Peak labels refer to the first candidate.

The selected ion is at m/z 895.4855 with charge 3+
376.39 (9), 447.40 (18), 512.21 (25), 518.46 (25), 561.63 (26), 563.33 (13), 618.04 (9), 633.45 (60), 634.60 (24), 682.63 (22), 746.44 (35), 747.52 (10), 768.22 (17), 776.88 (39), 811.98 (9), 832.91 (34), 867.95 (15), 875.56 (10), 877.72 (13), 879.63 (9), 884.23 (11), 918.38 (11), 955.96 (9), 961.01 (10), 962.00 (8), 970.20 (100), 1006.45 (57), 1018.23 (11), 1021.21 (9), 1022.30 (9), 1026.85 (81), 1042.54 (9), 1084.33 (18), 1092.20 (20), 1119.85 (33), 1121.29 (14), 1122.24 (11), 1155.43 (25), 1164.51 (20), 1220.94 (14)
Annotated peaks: 376.39 [y1] | 447.40 [y2] | 518.46 [y3] | 561.63 [b8^2] | 618.04 [b9^2] | 633.45 [y4] | 634.60 [y4 13C] | 682.63 [b10^2] | 746.44 [y5] | 747.52 [y5 13C] | 768.22 [b12^2] | 832.91 [b13^2] | 875.56 [b6-H2O or y6-H2O] | 961.01 [b15-H2O^2] | 970.20 [b15^2] | 1026.85 [b16^2] | 1084.33 [b17^2] | 1119.85 [b18^2] | 1155.43 [b19^2]
Leading candidate: [TMT6plex]-LGEHNIEVLEGNEQFIN[Deamidated]AAK[TMT6plex]
Chance of being right: 95%
Other contenders: none
Modified residues: a TMT 6/10/11-plex tag on the N-terminus, deamidation on N17 and a TMT 6/10/11-plex tag on K20; Theoretical neutral mass: 2683.4223 Da; Mass error: +4.6 ppm; Intensity explained: 63%; Bond coverage: 10 of 19; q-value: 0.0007; Observed mass: 2683.435 Da

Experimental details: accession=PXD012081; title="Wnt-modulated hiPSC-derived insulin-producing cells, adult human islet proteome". The sample was sourced from Homo sapiens. Cells and islets lysed, FASP digestion, TMT 11-plex labelling, offline basic pH reversed-phase fractionation into 12 fractions; nanoLC (Accucore C18, 2.5 h gradient) on Orbitrap Fusion with multi-notch SPS-MS3 quantification. The sample: run type: fraction series; material: hiPSC-derived pancreatic endocrine cells and adult pancreatic islets (mixed in TMT pool); extract: basic pH reversed-phase peptide fraction. Digest: trypsin. Recorded with CID fragmentation (instrument: Orbitrap Fusion). Fragment m/z values are accurate only to about 0.5.